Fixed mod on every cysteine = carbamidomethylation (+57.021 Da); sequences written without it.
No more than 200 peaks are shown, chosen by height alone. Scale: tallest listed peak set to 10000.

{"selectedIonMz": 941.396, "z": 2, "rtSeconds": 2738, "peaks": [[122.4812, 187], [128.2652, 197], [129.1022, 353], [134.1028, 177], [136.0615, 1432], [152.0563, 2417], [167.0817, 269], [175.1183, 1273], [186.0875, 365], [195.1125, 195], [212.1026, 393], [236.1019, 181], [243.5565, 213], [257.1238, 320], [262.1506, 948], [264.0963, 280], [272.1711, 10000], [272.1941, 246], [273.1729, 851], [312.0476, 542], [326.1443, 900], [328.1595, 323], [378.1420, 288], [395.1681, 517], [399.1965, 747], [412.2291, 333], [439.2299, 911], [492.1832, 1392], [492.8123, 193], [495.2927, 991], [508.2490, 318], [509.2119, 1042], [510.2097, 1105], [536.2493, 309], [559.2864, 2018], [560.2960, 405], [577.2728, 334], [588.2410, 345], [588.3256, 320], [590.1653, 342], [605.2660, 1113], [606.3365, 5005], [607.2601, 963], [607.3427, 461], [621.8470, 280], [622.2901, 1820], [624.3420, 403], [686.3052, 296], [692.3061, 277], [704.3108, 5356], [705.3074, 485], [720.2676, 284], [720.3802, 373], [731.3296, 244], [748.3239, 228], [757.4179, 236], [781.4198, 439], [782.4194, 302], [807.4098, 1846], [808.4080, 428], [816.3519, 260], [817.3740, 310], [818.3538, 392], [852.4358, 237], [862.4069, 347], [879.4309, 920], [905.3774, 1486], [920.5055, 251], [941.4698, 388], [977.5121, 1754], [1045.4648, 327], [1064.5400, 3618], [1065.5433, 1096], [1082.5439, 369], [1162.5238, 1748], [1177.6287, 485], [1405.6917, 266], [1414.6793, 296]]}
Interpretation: NS(ph)PNNISGISNPPGT(ph)PR
Estimated confidence: very strong
Calculated mass: 1880.7819 Da
Explained intensity: 67%
Cleavages seen: 8 of 16
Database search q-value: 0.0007
Source protein: Single-stranded DNA-binding protein 3 (SSBP3, Q9BWW4)
Species: Homo sapiens
Precursor neutral mass: 1880.777 Da
Order not shown by the fragments: N1-I6, S7-I9, G14-T15
Peak labels:
| m/z | ion |
|---|---|
| 175.1183 | y1 |
| 195.1125 | internal PP |
| 212.1026 | internal PN |
| 272.1711 | y2 |
| 273.1729 | y2 iso1 |
| 326.1443 | internal PNN |
| 395.1681 | b4-H3PO4 |
| 412.2291 | y4-H3PO4 |
| 439.2299 | internal PNNI |
| 509.2119 | b5-H3PO4 |
| 510.2097 | y4 |
| 590.1653 | b5-NH3 |
| 606.3365 | y6-H3PO4 |
| 607.2601 | y5 |
| 607.3427 | y6-H3PO4 iso1 |
| 622.2901 | b6-H3PO4 |
| 686.3052 | y6-H2O |
| 704.3108 | y6 |
| 720.2676 | b6 |
| 720.3802 | y7-H3PO4 |
| 807.4098 | y8-H3PO4 |
| 808.4080 | y8-H3PO4 iso1 |
| 818.3538 | y7 |
| 879.4309 | b9-H3PO4 |
| 905.3774 | y8 |
| 977.5121 | y10-H3PO4 |
| 1064.5400 | y11-H3PO4 |
| 1065.5433 | y11-H3PO4 iso1 |
| 1162.5238 | y11 |
| 1177.6287 | y12-H3PO4 |

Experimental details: Sample organism: Homo sapiens. Urea lysis, trypsin digestion, Oasis HLB desalting, TiO2 phosphopeptide enrichment; LC-MS/MS on Dionex UltiMate 3000 with Q Exactive Plus, 60 min gradient, data-dependent HCD acquisition. Cleavage enzyme: trypsin. Setup: Q Exactive Plus, HCD.